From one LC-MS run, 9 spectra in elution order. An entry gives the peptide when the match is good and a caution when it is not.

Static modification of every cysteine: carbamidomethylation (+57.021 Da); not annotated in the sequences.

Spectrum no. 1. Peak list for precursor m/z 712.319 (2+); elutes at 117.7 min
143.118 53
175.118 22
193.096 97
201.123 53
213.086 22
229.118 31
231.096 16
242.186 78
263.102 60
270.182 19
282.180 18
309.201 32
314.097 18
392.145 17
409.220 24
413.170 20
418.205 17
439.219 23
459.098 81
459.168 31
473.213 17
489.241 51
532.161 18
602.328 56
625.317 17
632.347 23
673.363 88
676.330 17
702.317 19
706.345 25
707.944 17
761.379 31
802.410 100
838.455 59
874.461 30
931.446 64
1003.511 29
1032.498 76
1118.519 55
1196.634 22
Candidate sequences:
  FDETEQ[Deamidated]ALANER [almost certain]
Explained intensity: 36%
Backbone bonds with an ion: 9 of 11
Ions assigned: 802.410 [y_7+] | 673.363 [y_6+] | 1032.498 [y_9+] | 931.446 [y_8+] | 263.102 [b_2+] | 602.328 [y_5+] | 489.241 [y_4+] | 175.118 [y_1+] | 418.205 [y_3+] | 392.145 [b_3+]

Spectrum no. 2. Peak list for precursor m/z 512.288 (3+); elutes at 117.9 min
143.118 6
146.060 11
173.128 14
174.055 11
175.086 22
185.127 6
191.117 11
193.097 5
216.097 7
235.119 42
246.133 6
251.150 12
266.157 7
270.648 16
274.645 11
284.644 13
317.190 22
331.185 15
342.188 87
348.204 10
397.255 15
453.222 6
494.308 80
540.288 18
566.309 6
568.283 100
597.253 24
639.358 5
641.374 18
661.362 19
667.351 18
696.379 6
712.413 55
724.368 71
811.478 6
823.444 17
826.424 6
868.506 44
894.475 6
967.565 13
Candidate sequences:
  RANPQ[Deamidated]VGVAFPHIK [highly likely]
Explained intensity: 74%
Backbone bonds with an ion: 8 of 13
Ions assigned: 568.283 [b_5+] | 342.188 [b_3+] | 494.308 [y_4+] | 724.368 [b_7+] | 712.413 [y_6+] | 868.506 [y_8+] | 235.119 [int. PH] | 540.288 [a_5+] | 641.374 [y_5+] | 667.351 [b_6+] | 823.444 [b_8+] | 397.255 [y_3+] | 284.644 [b_5++] | 967.565 [y_9+] | 251.150 [int. HI] | 348.204 [int. PHI] | 453.222 [int. AFPH] | 894.475 [b_9+] | 696.379 [a_7+] | 811.478 [y_7+] | 639.358 [a_6+]

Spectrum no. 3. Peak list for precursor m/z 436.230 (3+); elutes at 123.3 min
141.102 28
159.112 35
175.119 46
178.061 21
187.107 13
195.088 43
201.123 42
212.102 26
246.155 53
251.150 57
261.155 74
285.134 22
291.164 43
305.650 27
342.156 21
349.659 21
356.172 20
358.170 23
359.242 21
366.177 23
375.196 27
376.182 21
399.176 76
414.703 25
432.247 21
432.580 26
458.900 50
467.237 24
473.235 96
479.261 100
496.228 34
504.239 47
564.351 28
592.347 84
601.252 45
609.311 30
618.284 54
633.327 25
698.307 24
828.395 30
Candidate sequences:
  IHIDLPNEQ[Deamidated]AR [almost certain]
Explained intensity: 41%
Backbone bonds with an ion: 8 of 10
Ions assigned: 479.261 [b_4+] | 592.347 [b_5+] | 251.150 [b_2+] | 618.284 [y_5+] | 246.155 [y_2+] | 504.239 [y_4+] | 175.119 [y_1+] | 601.252 [y_5-NH3+] | 564.351 [a_5+] | 375.196 [y_3+] | 698.307 [y_6-NH3+] | 358.170 [y_6++] | 366.177 [int. HID] | 349.659 [y_6-NH3++]

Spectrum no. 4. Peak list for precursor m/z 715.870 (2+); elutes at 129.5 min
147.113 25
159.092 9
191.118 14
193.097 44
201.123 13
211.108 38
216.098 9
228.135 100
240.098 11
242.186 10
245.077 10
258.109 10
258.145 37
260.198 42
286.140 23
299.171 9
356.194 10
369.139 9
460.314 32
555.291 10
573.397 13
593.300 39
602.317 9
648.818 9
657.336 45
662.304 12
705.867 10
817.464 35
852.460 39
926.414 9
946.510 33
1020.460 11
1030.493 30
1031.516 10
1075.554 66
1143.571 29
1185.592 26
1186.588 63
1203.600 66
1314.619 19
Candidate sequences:
  VQQQ[Deamidated]EDEITVLK [almost certain]
Explained intensity: 59%
Backbone bonds with an ion: 8 of 11
Ions assigned: 228.135 [b_2+] | 1075.554 [y_9+] | 1186.588 [y_10-NH3+] | 657.336 [y_11-H2O++] | 260.198 [y_2+] | 593.300 [y_10-H2O++] | 211.108 [b_2-NH3+] | 817.464 [y_7+] | 946.510 [y_8+] | 460.314 [y_4+] | 1185.592 [y_10-H2O+] | 147.113 [y_1+] | 201.123 [int. TV] | 573.397 [y_5+] | 258.109 [int. QQ[Deamidated]] | 245.077 [int. ED] | 242.186 [y_2-H2O+] | 356.194 [b_3+]

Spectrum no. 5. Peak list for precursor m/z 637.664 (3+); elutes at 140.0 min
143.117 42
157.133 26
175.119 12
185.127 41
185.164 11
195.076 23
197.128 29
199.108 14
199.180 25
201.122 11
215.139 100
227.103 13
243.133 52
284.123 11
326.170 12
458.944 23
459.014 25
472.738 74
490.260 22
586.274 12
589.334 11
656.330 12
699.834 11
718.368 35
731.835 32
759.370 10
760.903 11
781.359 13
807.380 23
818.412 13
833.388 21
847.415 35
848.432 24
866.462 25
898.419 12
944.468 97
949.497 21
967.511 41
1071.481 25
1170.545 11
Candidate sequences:
  ELQREPLTPEEVQ[Deamidated]SVR [almost certain]
Explained intensity: 53%
Backbone bonds with an ion: 9 of 15
Ions assigned: 215.139 [a_2+] | 944.468 [y_8+] | 472.738 [y_8++] | 243.133 [b_2+] | 967.511 [b_8+] | 718.368 [y_6+] | 847.415 [y_7+] | 866.462 [b_7+] | 490.260 [y_4+] | 949.497 [b_8-H2O+] | 199.108 [int. TP] | 227.103 [int. EP] | 175.119 [y_1+] | 656.330 [b_5+] | 589.334 [y_5+]

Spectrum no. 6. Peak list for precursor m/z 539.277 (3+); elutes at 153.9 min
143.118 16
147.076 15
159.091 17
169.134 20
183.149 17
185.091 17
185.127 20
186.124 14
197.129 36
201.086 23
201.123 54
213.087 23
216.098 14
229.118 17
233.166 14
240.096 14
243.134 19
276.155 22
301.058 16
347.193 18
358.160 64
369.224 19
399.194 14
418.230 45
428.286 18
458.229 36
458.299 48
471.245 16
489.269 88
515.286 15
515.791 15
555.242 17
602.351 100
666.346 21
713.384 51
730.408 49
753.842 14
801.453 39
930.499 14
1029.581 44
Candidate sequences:
  IEDLSQEAQLAAAEK [about even]
  IEDLSQQ[Deamidated]AQLAAAEK [less likely]
  IEDLSQ[Deamidated]QAQLAAAEK [less likely]
Ions assigned for the leading candidate: 602.351 [y_6+] | 489.269 [y_5+] | 358.160 [b_3+] | 201.123 [int. LS] | 713.384 [y_7-NH3+] | 730.408 [y_7+] | 418.230 [y_4+] | 801.453 [y_8+] | 201.086 [int. EA] | 276.155 [y_2+] | 185.127 [int. LA] | 243.134 [b_2+] | 347.193 [y_3+] | 229.118 [int. DL] | 471.245 [b_4+] | 216.098 [int. SQ]

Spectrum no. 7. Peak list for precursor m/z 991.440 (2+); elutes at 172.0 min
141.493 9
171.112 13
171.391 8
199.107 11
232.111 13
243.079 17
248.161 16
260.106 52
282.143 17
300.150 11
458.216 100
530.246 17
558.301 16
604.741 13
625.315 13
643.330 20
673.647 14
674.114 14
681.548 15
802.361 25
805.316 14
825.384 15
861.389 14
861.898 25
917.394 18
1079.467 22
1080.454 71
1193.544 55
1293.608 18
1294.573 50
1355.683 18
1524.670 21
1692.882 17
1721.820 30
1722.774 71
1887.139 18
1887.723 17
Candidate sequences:
  VCPTTETIYN[Deamidated]DEFYTK [almost certain]
Explained intensity: 65%
Backbone bonds with an ion: 9 of 15
Ions assigned: 458.216 [b_4+] | 1722.774 [y_14+] | 1080.454 [y_8+] | 1193.544 [y_9+] | 260.106 [b_2+] | 1294.573 [y_10+] | 802.361 [y_6+] | 861.898 [y_14++] | 1524.670 [y_12+] | 643.330 [int. PTTETI] | 917.394 [y_7+] | 530.246 [int. PTTET] | 558.301 [y_4+] | 248.161 [y_2+] | 171.112 [int. PT-CO] | 232.111 [a_2+] | 199.107 [int. PT]

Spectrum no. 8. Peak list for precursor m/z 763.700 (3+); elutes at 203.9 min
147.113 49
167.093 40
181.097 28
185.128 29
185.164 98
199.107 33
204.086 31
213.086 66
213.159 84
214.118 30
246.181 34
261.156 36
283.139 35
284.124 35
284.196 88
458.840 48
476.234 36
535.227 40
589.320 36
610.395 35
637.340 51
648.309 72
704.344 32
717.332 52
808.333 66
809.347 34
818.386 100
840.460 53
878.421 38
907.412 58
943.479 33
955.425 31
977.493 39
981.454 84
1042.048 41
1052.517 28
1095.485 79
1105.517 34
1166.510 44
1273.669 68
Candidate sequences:
  VIAINVDDPDAANYNDIN[Deamidated]DVK [almost certain]
Explained intensity: 53%
Backbone bonds with an ion: 14 of 20
Ions assigned: 818.386 [y_7+] | 185.164 [a_2+] | 284.196 [b_3+] | 213.159 [b_2+] | 981.454 [y_8+] | 1095.485 [y_9+] | 213.086 [int. DP] | 840.460 [b_8+] | 147.113 [y_1+] | 1166.510 [y_10+] | 476.234 [y_4+] | 589.320 [y_5+] | 610.395 [b_6+] | 284.124 [int. PDA] | 246.181 [y_2+] | 704.344 [y_6+] | 214.118 [int. NV] | 185.128 [int. IA] | 1052.517 [b_10+]

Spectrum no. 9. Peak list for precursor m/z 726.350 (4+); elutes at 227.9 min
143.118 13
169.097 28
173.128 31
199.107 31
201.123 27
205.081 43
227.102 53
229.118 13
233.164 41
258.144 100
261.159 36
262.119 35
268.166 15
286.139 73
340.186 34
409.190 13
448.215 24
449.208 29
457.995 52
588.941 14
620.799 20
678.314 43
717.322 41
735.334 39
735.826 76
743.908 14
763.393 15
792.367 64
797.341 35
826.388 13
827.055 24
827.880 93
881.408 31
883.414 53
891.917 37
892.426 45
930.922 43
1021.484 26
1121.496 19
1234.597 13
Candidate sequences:
  IFYPEIEEVQALDDTERGSGGFGSTGK [highly likely]
Explained intensity: 43%
Backbone bonds with an ion: 10 of 26
Ions assigned: 827.880 [y_17++] | 735.826 [y_15++] | 792.367 [y_16++] | 892.426 [y_18++ 13C] | 678.314 [y_14++] | 233.164 [a_2+] | 891.917 [y_18++] | 261.159 [b_2+] | 262.119 [int. GGF] | 340.186 [int. PEI] | 881.408 [y_25+++] | 1021.484 [b_8+] | 827.055 [y_24+++] | 620.799 [y_13++] | 763.393 [b_6+]

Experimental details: The sample material stems from Homo sapiens. The study develops improved snoRNA-based (47snoMEN) vectors for gene knock-down and protein replacement in human cells. SILAC proteomics compared the steady-state proteome of a stable U2OS GFP-SMN1 protein replacement line made with the 47snoMEN vector against the parental U2OS line, in three independent experiments with peptide fractionation. Sample details: strain: U2OS; material: whole cell lysate; method: SILAC (light vs heavy arginine), Q Exactive Top10 DDA. Protease used: trypsin. Fragmented by HCD.